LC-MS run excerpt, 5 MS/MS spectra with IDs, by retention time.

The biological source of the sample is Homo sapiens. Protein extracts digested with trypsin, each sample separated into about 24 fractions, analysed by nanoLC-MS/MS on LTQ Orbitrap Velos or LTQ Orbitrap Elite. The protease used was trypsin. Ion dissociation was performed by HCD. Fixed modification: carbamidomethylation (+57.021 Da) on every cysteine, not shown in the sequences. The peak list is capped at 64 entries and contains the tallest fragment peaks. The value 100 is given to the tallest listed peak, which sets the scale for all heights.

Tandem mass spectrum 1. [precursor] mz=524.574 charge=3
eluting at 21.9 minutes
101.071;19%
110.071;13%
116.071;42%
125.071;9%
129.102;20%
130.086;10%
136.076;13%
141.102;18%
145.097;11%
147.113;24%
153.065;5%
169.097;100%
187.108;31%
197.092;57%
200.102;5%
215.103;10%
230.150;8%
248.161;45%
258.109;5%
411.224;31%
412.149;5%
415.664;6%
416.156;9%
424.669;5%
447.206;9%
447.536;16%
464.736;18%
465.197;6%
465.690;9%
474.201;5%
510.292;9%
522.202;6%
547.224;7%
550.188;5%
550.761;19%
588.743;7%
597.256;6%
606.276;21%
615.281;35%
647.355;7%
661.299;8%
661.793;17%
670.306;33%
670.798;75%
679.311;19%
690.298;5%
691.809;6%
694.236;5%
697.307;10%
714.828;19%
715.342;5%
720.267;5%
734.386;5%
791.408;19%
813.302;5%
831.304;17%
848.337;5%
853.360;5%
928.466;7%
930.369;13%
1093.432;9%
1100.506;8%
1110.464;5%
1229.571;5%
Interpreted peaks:
147.113 y1 +K
248.161 y2 +T
411.224 y3 +Y
510.292 y4 +V
647.355 y5 +H
734.386 y6 +S
791.408 y7 +G
928.466 y8 +H
464.736 y8^2+
1100.506 y10 +GD
550.761 y10^2+
1229.571 y11 +E
615.281 y11^2+
679.311 y12^2+ +Q
714.828 y13^2+ +A
215.103 b2 +[Acetyl]-TA
129.102 y1-H2O
130.086 y1-NH3
230.150 y2-H2O
606.276 y11-H2O^2+
670.306 y12-H2O^2+
670.798 y12-NH3^2+
197.092 b2-H2O
116.071 a1
187.108 a2
200.102 int(AQ)
258.109 int(QE)
101.071 imm. Q
110.071 imm. H
136.076 imm. Y
Peptide call: [Acetyl]-TAQEGDHGSHVYTK
Confidence: 0.99
Chemical formula: C66H98N20O25; Share of listed intensity explained: 64%; Species: Homo sapiens

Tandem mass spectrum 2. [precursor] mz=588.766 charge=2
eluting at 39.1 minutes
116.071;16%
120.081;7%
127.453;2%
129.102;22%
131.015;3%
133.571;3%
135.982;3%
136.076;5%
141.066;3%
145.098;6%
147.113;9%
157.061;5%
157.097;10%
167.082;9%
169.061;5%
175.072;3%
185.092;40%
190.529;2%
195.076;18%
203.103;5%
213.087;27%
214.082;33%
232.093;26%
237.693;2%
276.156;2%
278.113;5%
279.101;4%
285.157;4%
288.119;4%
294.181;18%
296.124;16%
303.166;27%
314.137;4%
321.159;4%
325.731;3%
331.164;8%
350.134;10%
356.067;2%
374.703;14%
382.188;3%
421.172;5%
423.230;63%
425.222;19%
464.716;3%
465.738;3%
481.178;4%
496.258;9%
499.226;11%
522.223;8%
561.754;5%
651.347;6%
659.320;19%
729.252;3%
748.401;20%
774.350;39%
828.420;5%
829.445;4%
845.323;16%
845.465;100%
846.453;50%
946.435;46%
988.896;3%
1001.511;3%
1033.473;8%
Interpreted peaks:
147.113 y1 +K
294.181 y2 +F
425.222 y3 +M
496.258 y4 +A
659.320 y5 +Y
774.350 y6 +D
946.435 y8 +TA
1033.473 y9 +S
129.102 y1-H2O
464.716 y8-H2O^2+
213.087 b2-H2O
314.137 b3-H2O
116.071 a1
203.103 a2
288.119 int(TAD)
350.134 int(ADY)
421.172 int(ADYA)
481.178 int(DYAM)
120.081 imm. F
136.076 imm. Y
Peptide call: [Acetyl]-TSTADYAMFK
Confidence: 0.99
Chemical formula: C52H77N11O18S; Share of listed intensity explained: 33%; Species: Homo sapiens

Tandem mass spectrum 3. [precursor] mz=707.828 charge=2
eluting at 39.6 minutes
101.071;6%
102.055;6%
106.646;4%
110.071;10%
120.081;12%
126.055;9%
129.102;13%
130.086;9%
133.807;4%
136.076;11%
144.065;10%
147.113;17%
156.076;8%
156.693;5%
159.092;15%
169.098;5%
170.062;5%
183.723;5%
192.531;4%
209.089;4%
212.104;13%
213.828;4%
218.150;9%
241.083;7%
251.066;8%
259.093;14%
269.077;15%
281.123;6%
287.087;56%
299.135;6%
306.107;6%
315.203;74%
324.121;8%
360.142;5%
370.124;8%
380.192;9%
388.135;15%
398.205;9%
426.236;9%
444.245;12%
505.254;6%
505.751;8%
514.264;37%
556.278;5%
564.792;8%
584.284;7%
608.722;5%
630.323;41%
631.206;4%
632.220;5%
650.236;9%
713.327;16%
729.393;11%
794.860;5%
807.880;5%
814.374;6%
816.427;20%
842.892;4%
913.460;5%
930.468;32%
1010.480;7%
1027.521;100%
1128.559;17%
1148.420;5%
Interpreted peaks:
147.113 y1 +K
218.150 y2 +A
315.203 y3 +P
444.245 y4 +E
630.323 y5 +W
729.393 y6 +V
816.427 y7 +S
930.468 y8 +N
1027.521 y9 +P
514.264 y9^2+
1128.559 y10 +T
564.792 y10^2+
287.087 b2 +[Acetyl]-ED
388.135 b3 +T
129.102 y1-H2O
130.086 y1-NH3
426.236 y4-H2O
505.254 y9-H2O^2+
505.751 y9-NH3^2+
556.278 y10-NH3^2+
269.077 b2-H2O
370.124 b3-H2O
144.065 a1
259.093 a2
360.142 a3
169.098 int(PA)
212.104 int(PN)
281.123 int(PNS-H2O)
299.135 int(PNS)
398.205 int(PNSV)
584.284 int(PNSVW)
713.327 int(PNSVWE)
102.055 imm. E
159.092 imm. W
Peptide call: [Acetyl]-EDTPNSVWEPAK
Confidence: 0.99
Chemical formula: C62H91N15O23; Share of listed intensity explained: 77%; Species: Homo sapiens

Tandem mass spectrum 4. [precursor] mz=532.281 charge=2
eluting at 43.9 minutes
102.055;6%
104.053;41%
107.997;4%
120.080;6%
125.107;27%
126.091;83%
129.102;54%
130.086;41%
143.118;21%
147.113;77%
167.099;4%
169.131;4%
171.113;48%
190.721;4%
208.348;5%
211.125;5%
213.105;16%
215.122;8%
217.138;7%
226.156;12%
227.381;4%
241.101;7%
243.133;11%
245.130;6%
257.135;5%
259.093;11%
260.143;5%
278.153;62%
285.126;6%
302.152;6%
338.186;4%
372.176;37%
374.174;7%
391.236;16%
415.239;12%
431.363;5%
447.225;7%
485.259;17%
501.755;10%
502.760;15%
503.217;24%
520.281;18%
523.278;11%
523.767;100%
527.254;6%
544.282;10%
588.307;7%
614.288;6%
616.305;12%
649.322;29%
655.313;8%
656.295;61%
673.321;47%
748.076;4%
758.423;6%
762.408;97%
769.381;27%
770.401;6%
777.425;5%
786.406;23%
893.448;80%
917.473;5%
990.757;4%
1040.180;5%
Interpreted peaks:
147.113 y1 +K
278.153 y2 +M
391.236 y3 +I
520.281 y4 +E
649.322 y5 +E
762.408 y6 +L
893.448 y7 +M
447.225 y7^2+
171.113 b1 +[Acetyl]-K
302.152 b2 +M
415.239 b3 +L
544.282 b4 +E
673.321 b5 +E
786.406 b6 +I
129.102 y1-H2O
130.086 y1-NH3
260.143 y2-H2O
285.126 b2-NH3
527.254 b4-NH3
655.313 b5-H2O
656.295 b5-NH3
769.381 b6-NH3
143.118 a1
523.278 prec-H2O^2+
523.767 prec-NH3^2+
217.138 int(ML-CO)
243.133 int(LE)
245.130 int(ML)
259.093 int(EE)
372.176 int(LEE)
374.174 int(MLE)
485.259 int(LEEI)
503.217 int(MLEE)
102.055 imm. E
104.053 imm. M
Peptide call: [Acetyl]-KMLEEIMK
Confidence: 0.99
Chemical formula: C46H82N10O14S2; Share of listed intensity explained: 78%; Species: Homo sapiens

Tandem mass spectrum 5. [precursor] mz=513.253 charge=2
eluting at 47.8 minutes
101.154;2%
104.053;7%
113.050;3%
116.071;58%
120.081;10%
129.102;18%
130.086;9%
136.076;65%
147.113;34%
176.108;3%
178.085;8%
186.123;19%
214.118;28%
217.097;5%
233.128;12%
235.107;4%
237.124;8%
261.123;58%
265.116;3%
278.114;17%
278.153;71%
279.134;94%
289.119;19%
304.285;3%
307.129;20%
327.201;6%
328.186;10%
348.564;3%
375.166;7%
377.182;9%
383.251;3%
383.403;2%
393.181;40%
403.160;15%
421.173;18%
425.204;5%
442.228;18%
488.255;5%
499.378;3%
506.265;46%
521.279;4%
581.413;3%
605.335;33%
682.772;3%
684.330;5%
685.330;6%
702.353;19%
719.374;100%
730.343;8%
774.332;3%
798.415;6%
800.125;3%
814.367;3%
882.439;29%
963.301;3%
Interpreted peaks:
147.113 y1 +K
278.153 y2 +M
393.181 y3 +D
506.265 y4 +L
605.335 y5 +V
719.374 y6 +N
882.439 y7 +Y
307.129 b2 +[Acetyl]-TY
421.173 b3 +N
129.102 y1-H2O
130.086 y1-NH3
375.166 y3-H2O
488.255 y4-H2O
702.353 y6-NH3
289.119 b2-H2O
403.160 b3-H2O
730.343 b6-H2O
116.071 a1
279.134 a2
186.123 int(NV-CO)
214.118 int(NV)
278.114 int(YN)
327.201 int(NVL)
328.186 int(VLD)
377.182 int(YNV)
442.228 int(NVLD)
104.053 imm. M
136.076 imm. Y
Peptide call: [Acetyl]-TYNVLDMK
Confidence: 0.99
Chemical formula: C45H72N10O15S; Share of listed intensity explained: 82%